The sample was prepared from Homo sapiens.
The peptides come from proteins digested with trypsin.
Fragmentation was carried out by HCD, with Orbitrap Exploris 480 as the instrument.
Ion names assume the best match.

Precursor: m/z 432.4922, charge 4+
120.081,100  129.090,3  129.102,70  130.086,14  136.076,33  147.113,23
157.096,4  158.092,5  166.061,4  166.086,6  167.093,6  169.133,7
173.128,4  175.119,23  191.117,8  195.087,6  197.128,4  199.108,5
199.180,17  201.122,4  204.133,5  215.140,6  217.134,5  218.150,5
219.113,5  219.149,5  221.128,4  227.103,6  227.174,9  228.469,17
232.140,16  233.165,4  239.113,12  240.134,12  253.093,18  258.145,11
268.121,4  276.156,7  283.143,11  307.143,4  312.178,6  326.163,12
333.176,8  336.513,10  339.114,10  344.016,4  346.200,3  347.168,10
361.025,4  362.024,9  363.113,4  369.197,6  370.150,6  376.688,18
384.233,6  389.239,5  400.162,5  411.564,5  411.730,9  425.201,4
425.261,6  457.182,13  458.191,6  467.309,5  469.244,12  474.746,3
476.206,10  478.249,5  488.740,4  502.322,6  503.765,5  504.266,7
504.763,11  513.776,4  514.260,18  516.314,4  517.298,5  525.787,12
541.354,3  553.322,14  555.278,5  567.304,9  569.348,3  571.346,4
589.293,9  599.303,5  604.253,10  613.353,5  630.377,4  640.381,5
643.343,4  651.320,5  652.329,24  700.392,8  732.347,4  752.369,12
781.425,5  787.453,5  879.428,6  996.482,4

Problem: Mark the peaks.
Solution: 147.113: y1 | 276.156: y2 | 389.239: y3 | 502.322: y4 | 630.377: y5 | 221.128: b4^2+ | 346.200: b6^2+ | 478.249: b8^2+ | 513.776: b9^2+ | 129.102: y1-H2O | 130.086: y1-NH3 | 258.145: y2-H2O | 613.353: y5-NH3 | 240.134: b2-NH3 | 120.081: b2-H2O^2+ | 469.244: b8-H2O^2+ | 504.763: b9-H2O^2+ | 136.076: immonium Y

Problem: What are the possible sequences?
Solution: KQPSLHYTAAQLLEK (confidence 99%)

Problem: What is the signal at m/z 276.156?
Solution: m/z 276.156 is y2: the last 2 residues (EK), charge 1+.

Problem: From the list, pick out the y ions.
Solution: y1, y2, y3, y4 and y5.

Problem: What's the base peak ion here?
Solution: m/z 120.081 is identified as b2-H2O^2+, representing the first 2 residues (KQ), charge 2+ after loss of water.